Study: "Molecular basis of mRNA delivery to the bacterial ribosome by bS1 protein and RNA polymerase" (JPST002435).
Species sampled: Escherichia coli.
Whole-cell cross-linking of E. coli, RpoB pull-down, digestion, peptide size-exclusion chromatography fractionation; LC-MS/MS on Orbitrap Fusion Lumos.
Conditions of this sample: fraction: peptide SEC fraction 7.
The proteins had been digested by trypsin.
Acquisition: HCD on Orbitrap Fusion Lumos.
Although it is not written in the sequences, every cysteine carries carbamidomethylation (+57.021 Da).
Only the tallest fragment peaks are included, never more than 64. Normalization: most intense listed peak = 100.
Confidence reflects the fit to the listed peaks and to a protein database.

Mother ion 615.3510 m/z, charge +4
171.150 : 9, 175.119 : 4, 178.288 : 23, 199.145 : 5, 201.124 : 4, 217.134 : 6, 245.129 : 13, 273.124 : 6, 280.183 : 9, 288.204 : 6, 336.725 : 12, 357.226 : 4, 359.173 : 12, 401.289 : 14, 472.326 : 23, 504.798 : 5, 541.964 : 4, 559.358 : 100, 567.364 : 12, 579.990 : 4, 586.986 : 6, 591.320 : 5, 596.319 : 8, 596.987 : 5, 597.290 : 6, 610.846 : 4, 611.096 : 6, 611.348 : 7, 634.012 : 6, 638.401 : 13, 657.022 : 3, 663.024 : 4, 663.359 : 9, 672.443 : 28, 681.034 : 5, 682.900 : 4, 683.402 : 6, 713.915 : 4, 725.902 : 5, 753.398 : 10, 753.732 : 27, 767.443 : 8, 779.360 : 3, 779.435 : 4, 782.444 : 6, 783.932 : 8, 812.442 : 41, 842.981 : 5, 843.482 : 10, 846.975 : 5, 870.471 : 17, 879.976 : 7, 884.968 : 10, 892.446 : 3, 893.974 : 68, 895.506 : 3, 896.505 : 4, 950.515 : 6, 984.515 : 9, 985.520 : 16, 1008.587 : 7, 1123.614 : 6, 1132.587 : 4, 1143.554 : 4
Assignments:
mz,ion
175.12,y_1
288.20,y_2
401.29,y_3
472.33,y_4
559.36,y_5
280.18,y_5^2
672.44,y_6
336.73,y_6^2
725.90,y_13^2
782.44,y_14^2
357.23,b_3
567.36,b_5
638.40,b_6
767.44,b_7
895.51,b_8
1008.59,b_9
504.80,b_9^2
1123.61,b_10
682.90,b_12^2
783.93,b_14^2
812.44,b_15^2
541.96,b_15^3
893.97,b_16^2
596.32,b_16^3
950.52,b_17^2
634.01,b_17^3
663.02,b_18^3
884.97,b_16-H2O^2
985.52,b_18-NH3^2
610.85,parent-H2O^4
611.10,parent-NH3^4
201.12,internal LS
611.35,parent-NH3^4 M+1
663.36,b_18^3 M+1
683.40,b_12^2 M+1
896.51,b_8 M+1
Candidate: RLSPIAEQLDKISDGYISALLR (confidence 99%)
Modifications: none
Calculated mass: 2457.3591 Da
Precursor error: +6.4 ppm
Intensity explained: 69%
Bond coverage: 16 of 21
Protein: Cytosol aminopeptidase (pepA, P68768)
Order taken from the database: R1-S3, P4-I5, K11-I12, S13-D14